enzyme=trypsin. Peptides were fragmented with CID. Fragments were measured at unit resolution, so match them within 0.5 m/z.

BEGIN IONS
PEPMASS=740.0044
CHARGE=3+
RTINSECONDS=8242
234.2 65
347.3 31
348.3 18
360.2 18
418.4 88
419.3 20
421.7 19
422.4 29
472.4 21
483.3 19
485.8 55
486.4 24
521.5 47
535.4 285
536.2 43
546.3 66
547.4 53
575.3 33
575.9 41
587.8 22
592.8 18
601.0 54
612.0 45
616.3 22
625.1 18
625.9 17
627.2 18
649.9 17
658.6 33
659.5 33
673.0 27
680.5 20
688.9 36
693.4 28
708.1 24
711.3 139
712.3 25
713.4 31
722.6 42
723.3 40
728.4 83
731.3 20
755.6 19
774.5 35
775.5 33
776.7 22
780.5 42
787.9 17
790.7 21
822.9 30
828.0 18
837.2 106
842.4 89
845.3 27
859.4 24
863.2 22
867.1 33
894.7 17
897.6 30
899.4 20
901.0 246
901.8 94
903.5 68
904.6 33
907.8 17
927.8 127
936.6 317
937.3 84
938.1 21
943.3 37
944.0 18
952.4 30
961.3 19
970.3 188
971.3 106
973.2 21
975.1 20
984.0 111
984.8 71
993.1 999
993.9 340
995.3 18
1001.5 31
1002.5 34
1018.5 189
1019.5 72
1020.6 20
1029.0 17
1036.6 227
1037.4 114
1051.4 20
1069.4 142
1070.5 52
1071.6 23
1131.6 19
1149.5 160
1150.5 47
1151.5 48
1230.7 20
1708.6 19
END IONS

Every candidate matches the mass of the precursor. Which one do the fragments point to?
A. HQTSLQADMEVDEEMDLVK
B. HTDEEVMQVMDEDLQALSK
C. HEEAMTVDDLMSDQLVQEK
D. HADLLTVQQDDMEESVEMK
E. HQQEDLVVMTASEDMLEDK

B
Matched b and y ion counts: 3 for A, 30 for B, 7 for C, 4 for D and 5 for E.

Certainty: 99%
Peak assignments:
- y2, 234.2
- y3, 347.3
- y4, 418.4
- y4 M+1, 419.3
- b8 2+, 485.8
- b9 2+, 535.4
- y5, 546.3
- y10 2+, 575.3
- y6, 659.5
- y12 2+, 688.9
- b6-H2O, 693.4
- b6, 711.3
- b6 M+1, 712.3
- y7, 774.5
- b13 2+, 780.5
- b14 2+, 837.2
- b7, 842.4
- y15-H2O 2+, 859.4
- b15 2+, 901.0
- y8, 903.5
- y8 M+1, 904.6
- b16-NH3 2+ or b16-H2O 2+, 927.8
- b16 2+, 936.6
- b8-H2O, 952.4
- b8, 970.3
- b8 M+1, 971.3
- b17-H2O 2+, 984.0
- b17 2+, 993.1
- y9, 1018.5
- y9 M+1, 1019.5
- b18 2+, 1036.6
- b9, 1069.4
- b9 M+1, 1070.5
- y10, 1149.5
- y10 M+1, 1150.5